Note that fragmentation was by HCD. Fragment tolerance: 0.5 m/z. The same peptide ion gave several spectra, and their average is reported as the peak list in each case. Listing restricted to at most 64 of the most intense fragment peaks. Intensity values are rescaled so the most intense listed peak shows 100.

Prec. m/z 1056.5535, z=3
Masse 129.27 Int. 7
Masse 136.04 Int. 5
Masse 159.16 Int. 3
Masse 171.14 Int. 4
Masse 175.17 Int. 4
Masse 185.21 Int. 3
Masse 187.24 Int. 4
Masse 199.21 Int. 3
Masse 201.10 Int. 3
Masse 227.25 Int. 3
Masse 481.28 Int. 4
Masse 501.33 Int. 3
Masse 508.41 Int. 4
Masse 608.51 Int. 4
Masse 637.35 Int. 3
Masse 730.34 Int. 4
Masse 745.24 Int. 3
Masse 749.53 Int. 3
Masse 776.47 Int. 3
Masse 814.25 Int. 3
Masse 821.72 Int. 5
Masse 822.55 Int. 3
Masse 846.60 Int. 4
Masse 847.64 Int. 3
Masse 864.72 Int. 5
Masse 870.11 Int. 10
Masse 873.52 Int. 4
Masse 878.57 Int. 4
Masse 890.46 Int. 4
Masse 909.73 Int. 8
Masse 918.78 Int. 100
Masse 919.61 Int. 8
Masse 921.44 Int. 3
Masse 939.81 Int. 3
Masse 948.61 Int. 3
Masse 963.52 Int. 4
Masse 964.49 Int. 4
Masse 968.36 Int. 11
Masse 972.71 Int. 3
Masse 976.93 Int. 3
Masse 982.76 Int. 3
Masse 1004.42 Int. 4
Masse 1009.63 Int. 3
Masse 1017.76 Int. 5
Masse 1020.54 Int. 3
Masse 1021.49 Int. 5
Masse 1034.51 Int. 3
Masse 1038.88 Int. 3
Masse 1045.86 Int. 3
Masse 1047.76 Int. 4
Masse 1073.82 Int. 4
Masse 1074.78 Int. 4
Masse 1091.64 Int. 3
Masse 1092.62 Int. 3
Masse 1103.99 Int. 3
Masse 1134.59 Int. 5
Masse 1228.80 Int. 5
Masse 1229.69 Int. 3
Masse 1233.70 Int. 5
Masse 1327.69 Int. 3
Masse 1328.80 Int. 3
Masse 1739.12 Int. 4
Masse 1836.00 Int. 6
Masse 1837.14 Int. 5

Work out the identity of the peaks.
175.17: y1; 501.33: b5; 508.41: y4; 637.35: y5; 749.53: y13++; 821.72: y15++; 846.60: y7-H2O; 870.11: y16++; 909.73: y17-H2O++; 918.78: y17++; 963.52: y8; 968.36: y18++; 1073.82: y9-H2O; 1074.78: y9-NH3; 1091.64: y9; 1228.80: y10; 1229.69: y10 isotope; 1233.70: b11; 1327.69: y11; 1328.80: y11 isotope; 1739.12: y16; 1836.00: y17; 1837.14: y17 isotope

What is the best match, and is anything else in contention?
{"WGSVAFNNMLIVPPGSGIVHQVNLEYLGR": "99%"}

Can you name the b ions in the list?
b5 and b11.

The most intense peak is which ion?
m/z 918.78 is y17++: the last 17 residues (PPGSGIVHQVNLEYLGR), charge 2+.